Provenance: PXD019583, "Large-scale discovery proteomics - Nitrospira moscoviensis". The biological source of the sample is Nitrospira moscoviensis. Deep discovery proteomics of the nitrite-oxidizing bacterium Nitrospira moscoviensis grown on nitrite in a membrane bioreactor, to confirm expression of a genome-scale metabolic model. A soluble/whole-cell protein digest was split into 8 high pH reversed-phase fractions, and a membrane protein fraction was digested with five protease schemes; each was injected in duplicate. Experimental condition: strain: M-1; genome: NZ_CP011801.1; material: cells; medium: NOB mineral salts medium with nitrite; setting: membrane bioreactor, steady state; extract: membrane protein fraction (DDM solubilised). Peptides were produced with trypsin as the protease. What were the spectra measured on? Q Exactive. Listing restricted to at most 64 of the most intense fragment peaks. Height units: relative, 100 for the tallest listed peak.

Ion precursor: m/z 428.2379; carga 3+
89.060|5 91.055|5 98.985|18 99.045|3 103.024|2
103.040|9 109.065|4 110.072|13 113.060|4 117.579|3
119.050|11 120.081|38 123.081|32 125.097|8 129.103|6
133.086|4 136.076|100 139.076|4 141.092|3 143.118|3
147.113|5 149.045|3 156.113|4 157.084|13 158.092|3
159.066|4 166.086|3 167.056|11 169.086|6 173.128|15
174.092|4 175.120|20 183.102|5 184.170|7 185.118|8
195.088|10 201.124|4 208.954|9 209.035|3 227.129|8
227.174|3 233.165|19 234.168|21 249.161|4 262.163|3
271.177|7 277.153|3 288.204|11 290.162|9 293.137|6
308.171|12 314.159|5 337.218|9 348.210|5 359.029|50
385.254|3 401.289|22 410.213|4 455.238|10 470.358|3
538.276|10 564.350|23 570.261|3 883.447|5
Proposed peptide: HGLFTYYLLR
Confidence: confident, 99%
Calculated monoisotopic mass: 1281.6870 Da; Mass error: +3.8 ppm; Share of listed intensity explained: 45%; Cleavages seen: 7 of 9; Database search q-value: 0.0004; From protein: Peptidase C14 caspase domain-containing protein (NITMOv2_3684, A0A0K2GGK9); Residues: 551-560; Taxon: Nitrospira moscoviensis; Residues whose order the peaks leave open: H1-G2, T5-Y6
Ions assigned:
H immonium: 110.072
F immonium: 120.081
Y immonium: 136.076
y1-17: 158.092
y1: 175.120
b2: 195.088
int. LL: 227.174
int. YL-28: 249.161
y2-17: 271.177
int. YL: 277.153
y2: 288.204
b3-18: 290.162
b3: 308.171
y3: 401.289
b4: 455.238
b5-18: 538.276
y4: 564.350